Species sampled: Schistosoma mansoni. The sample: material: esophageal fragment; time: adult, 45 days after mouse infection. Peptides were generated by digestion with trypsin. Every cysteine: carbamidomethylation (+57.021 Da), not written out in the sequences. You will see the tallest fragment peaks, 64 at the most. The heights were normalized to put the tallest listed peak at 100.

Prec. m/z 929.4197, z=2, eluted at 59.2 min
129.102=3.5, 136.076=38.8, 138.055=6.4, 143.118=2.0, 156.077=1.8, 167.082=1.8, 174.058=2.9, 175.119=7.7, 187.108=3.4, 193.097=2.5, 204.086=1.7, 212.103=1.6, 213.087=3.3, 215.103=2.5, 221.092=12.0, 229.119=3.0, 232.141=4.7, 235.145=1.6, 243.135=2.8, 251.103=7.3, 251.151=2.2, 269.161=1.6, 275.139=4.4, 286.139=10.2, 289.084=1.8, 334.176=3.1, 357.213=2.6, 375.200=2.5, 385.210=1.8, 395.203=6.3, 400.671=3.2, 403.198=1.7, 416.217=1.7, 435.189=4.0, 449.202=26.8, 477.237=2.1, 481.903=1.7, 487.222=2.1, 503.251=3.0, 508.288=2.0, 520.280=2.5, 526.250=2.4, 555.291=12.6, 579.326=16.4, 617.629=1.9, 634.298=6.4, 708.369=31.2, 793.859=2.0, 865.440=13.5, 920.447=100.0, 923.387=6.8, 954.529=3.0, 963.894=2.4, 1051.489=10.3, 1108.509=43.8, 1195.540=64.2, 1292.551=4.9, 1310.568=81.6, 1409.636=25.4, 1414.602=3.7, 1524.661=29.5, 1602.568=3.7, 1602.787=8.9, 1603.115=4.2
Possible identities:
- YGLDVDSGMPDEALYGR | 0.50
- YGIDVDSGMPDEALYGR | 0.50
Measured neutral mass: 1856.825 Da
Ions assigned under the best match:
mz,ion
175.119,y(1)
232.141,y(2)
395.203,y(3)
508.288,y(4)
579.326,y(5)
708.369,y(6)
920.447,y(8)
1051.489,y(9)
526.250,y(9)^2+
1108.509,y(10)
1195.540,y(11)
1310.568,y(12)
1409.636,y(13)
1524.661,y(14)
221.092,b(2)
334.176,b(3)
449.202,b(4)
1292.551,y(12)-H2O
193.097,a(2)
187.108,internal-DV-CO
213.087,internal-PD
215.103,internal-DV
229.119,internal-LD
286.139,internal-GLD
385.210,internal-GLDV
477.237,internal-EALY
136.076,immonium Y